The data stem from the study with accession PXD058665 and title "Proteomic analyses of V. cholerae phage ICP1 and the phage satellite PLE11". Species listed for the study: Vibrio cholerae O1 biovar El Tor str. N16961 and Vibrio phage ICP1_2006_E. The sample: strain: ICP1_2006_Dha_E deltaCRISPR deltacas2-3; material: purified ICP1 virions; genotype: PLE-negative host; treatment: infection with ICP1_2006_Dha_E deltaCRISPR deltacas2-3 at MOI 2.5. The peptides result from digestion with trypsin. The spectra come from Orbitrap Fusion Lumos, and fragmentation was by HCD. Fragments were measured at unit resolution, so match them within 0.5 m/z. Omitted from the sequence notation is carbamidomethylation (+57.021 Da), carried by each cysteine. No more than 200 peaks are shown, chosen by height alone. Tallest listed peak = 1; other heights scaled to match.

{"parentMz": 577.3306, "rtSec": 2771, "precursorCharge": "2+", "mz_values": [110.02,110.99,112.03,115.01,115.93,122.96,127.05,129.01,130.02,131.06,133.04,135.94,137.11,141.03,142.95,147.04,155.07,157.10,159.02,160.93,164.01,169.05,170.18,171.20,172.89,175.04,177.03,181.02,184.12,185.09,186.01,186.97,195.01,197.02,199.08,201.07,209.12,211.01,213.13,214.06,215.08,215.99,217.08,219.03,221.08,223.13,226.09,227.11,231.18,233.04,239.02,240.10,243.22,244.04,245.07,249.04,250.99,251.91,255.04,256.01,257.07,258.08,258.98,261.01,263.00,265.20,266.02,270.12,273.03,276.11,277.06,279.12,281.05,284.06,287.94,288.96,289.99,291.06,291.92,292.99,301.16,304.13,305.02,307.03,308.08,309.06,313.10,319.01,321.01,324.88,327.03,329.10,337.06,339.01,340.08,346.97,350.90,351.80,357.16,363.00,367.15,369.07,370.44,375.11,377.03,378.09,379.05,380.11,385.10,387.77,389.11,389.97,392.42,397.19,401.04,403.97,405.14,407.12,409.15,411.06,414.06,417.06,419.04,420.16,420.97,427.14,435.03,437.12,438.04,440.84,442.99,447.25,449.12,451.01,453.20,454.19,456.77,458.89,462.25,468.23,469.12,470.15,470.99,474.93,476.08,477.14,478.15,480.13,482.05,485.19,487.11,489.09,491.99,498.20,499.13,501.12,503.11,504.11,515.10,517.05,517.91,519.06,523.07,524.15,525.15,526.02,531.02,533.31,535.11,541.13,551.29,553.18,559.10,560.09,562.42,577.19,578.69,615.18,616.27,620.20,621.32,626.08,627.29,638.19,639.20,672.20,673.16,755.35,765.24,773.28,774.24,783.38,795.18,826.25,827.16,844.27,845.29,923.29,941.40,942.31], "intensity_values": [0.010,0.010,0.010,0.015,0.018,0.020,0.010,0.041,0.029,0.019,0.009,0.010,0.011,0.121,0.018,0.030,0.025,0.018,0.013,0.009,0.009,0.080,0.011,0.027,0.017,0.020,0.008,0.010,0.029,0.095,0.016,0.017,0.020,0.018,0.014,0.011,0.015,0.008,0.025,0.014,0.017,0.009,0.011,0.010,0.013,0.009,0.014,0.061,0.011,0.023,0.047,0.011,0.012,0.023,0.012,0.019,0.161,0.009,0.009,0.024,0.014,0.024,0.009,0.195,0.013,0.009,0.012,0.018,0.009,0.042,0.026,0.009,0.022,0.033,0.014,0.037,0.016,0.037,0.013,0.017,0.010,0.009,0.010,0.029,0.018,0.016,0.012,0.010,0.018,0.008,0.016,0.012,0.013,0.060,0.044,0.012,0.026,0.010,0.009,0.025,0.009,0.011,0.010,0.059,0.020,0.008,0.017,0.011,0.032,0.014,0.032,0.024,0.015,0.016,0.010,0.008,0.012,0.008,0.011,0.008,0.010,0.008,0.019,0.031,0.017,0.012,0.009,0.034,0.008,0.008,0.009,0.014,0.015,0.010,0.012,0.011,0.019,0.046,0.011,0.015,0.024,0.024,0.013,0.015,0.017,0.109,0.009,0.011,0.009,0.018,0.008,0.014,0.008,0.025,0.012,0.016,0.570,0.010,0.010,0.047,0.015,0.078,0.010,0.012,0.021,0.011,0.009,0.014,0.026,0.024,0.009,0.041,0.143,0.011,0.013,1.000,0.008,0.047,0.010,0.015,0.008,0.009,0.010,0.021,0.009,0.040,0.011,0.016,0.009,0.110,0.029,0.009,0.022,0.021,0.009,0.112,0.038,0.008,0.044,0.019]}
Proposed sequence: LVPATGPEIEK (confidence 90%)
Modified residues: none
Source protein: Immunogenic protein (VC_0430, Q9KUT5)
Protein positions: 220-230
Precursor neutral mass: 1152.647 Da
Residues the ladder does not order: L1-V2, P7-E8
Peaks accounted for:
* 147.04 = y1
* 276.11 = y2
* 389.11 = y3
* 615.18 = y5
* 672.20 = y6
* 773.28 = y7
* 844.27 = y8
* 941.40 = y9
* 213.13 = b2
* 129.01 = y1-H2O
* 195.01 = b2-H2O
* 185.09 = a2
* 616.27 = y5 13C
* 673.16 = y6 13C
* 774.24 = y7 13C
* 845.29 = y8 13C
* 942.31 = y9 13C